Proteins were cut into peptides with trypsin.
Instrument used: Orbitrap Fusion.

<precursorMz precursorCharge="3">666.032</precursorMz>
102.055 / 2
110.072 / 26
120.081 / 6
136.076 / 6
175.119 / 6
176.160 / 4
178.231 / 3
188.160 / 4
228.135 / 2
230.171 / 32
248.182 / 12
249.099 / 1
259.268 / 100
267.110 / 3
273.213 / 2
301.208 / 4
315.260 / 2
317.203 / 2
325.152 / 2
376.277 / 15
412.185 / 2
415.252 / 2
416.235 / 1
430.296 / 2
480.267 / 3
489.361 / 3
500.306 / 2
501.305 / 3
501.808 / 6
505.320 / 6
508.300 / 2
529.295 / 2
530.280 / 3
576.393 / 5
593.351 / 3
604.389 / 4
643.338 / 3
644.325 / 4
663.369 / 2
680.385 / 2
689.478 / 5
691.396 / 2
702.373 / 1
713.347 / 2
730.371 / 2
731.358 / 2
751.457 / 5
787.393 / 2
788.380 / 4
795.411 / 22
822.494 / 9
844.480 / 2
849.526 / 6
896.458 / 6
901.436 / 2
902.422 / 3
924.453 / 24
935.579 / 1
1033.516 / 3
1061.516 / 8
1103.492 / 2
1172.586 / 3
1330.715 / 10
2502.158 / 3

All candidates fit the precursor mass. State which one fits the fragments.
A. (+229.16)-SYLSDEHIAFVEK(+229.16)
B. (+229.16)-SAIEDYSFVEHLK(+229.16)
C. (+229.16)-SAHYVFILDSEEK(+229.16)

A, peptide (+229.16)-SYLSDEHIAFVEK(+229.16). Match counts for b and y ions: 14 for A, 4 for B and 3 for C.

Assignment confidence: 0.99
Peak annotations:
mz,ion
376.277,y1
505.320,y2
604.389,y3
751.457,y4
822.494,y5
935.579,y6
702.373,y10 2+
317.203,b1
480.267,b2
593.351,b3
680.385,b4
795.411,b5
924.453,b6
1061.516,b7
896.458,a6
1033.516,a7
102.055,Imm-E
110.072,Imm-H
120.081,Imm-F
136.076,Imm-Y
230.171,whole tag